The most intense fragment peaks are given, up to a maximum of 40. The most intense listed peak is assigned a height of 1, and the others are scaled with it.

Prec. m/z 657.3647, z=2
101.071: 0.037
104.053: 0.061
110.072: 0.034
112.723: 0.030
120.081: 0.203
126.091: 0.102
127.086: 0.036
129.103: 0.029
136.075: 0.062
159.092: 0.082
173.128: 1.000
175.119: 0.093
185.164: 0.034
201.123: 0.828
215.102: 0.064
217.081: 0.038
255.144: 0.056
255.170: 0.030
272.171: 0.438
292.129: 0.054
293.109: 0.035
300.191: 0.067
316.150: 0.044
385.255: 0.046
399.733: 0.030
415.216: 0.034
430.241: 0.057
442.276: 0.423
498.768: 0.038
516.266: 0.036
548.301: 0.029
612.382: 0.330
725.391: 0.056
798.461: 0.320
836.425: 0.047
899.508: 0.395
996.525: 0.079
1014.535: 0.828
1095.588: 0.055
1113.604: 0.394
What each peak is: imm(K(ac)-17) (126.091), imm(W) (159.092), a2 (173.128), y1 (175.119), b2 (201.123), int(VD) (215.102), int(DT) (217.081), y2-17 (255.144), y2 (272.171), b3 (300.191), int(VDT) (316.150), y3 (385.255), y6(2+) (399.733), b4 (415.216), y4 (442.276), y8-18(2+) (498.768), b5 (516.266), y9-18(2+) (548.301), y5 (612.382), y6 (798.461), y7 (899.508), y8-18 (996.525), y8 (1014.535), y9-18 (1095.588), y9 (1113.604)
First choice: SLVDTWK[Acetyl]GLPR, 99%
Mods: acetylation on K7
Formula: C60H96N16O17
Matched intensity: 88%
Bonds covered: 9 of 10
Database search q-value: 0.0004
From protein: DUF349 domain-containing protein (SCO1511, Q8CK26)
Stretches of unproven order: S1-L2

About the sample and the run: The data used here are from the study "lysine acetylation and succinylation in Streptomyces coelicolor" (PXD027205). Material from Streptomyces coelicolor was analysed. The study maps lysine acetylation and succinylation in Streptomyces coelicolor and tests how deleting the sirtuin-type deacylases CobB1 and CobB2 changes them. Wild type was profiled for the acetylome, and wild type, ∆SccobB1 and ∆SccobB2 were quantified in three biological replicates after antibody enrichment of acetylated or succinylated peptides. Recorded for this sample: strain: M145; material: mycelium cells; medium: TSB with 50 mM glucose; time: log phase, 2 days. Proteolytic enzyme: trypsin. For these measurements the instrument was Q Exactive HF-X and fragmentation was done by HCD.